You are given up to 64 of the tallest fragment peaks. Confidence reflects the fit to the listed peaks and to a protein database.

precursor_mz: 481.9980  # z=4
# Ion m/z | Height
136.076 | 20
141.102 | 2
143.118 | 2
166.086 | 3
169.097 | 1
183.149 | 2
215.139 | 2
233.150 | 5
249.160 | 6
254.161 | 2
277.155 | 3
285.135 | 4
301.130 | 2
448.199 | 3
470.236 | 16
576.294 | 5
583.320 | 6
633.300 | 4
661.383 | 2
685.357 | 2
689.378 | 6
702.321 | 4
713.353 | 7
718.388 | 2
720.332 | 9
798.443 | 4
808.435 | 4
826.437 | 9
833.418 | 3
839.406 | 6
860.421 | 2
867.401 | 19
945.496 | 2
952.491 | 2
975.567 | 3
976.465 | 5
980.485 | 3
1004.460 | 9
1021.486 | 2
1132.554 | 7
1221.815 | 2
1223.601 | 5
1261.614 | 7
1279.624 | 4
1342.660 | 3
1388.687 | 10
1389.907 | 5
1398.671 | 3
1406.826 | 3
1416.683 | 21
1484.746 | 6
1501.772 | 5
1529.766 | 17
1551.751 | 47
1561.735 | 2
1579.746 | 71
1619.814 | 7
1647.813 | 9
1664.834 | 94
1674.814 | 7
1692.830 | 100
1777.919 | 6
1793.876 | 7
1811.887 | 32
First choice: LPRTDYSFHKFHYLT
Estimated confidence: confident
Runners-up: none close
Mods: none
Monoisotopic mass: 1923.9632 Da
Explained intensity: 52%
Cleavages seen: 7 of 14
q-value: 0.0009
Protein: HLA class II histocompatibility antigen, DP alpha 1 chain (HLA-DPA1, P20036)
Position in protein: 169-183
Fragment annotation: 136.076 imm. Y, 183.149 a2, 215.139 y2-H2O, 233.150 y2, 448.199 FHY internal, 470.236 PRTD internal, 576.294 KFHY internal, 583.320 b5, 633.300 PRTDY internal, 720.332 PRTDYS internal, 808.435 y6, 833.418 b7, 945.496 y7, 952.491 a8, 980.485 b8, 1342.660 y10, 1501.772 a12, 1529.766 b12, 1664.834 a13, 1674.814 b13-H2O, 1692.830 b13, 1793.876 y14-H2O, 1811.887 y14

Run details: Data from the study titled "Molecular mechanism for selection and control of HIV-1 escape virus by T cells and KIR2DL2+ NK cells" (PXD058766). The study's record names Homo sapiens and Human immunodeficiency virus 1. Sample conditions: strain: CD4.221-C*12:02; material: B lymphoblastoid cells; treatment: HIV-1 NL4-3 PolV472A infection; genotype: virus Pol V472A mutant; time: 3 days post infection; extract: HLA class I peptides (W6/32 immunoprecipitation); fraction: even fraction pool. No protease was added before measurement. Spectra were acquired on Q Exactive HF.